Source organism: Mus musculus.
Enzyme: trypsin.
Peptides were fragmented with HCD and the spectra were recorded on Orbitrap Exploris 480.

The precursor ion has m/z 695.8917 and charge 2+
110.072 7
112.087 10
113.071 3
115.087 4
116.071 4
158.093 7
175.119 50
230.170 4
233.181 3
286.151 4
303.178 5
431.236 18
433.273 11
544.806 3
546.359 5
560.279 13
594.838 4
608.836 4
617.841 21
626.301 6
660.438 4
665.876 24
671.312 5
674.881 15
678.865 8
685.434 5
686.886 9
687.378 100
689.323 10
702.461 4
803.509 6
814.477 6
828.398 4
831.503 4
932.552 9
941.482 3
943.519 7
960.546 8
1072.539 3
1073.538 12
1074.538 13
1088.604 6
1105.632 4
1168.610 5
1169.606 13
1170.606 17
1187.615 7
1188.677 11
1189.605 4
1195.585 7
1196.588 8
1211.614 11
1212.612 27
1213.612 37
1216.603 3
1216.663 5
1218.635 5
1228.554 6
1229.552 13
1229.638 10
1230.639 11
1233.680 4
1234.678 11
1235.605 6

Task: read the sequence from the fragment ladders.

The neutral mass of the precursor (m/z 695.8917, 2+) is 1389.769 Da.

y-ion ladder, read starting at the C-terminus, from H2O plus a proton (19.018):
y1 175.119: +156.101 = R
y2 303.178: +128.059 = Q
y3 431.236: +128.058 = Q
y4 560.279: +129.043 = E
y5 689.323: +129.044 = E
Step from the last y ion to MH+: 701.45 = a gap, not read here

b series, read from the N-terminus, starting from a proton (1.007):
b1 433.273: +432.266 = Q with the terminal +304.21
b2 546.359: +113.086 = L/I
b3 702.461: +156.102 = R
b4 831.503: +129.042 = E
b5 960.546: +129.043 = E
b6 1088.604: +128.058 = Q
b7 1216.663: +128.059 = Q
From the last b ion to the whole peptide (MH+, less water): 156.10 = R

Peptide match (+304.21)-QLREEQQR; calc. mass 1389.765 Da. Caveat: nothing in these steps tells L from I.

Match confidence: near certain
Matched peaks: R-NH3 immonium (112.087), y1-NH3 (158.093), y1 (175.119), y2-NH3 (286.151), y2 (303.178), y3 (431.236), b1 (433.273), b6 2+ (544.806), b2 (546.359), y4 (560.279), b7 2+ (608.836), y5-H2O (671.312), b3-NH3 (685.434), prec-H2O 2+ (686.886), prec-NH3 2+ (687.378), y5 (689.323), b3 (702.461), a4 (803.509), b4-NH3 (814.477), y6-NH3 (828.398), b4 (831.503), a5 (932.552), y7-NH3 (941.482), b5-NH3 (943.519), b5 (960.546), b6 (1088.604), b7 (1216.663)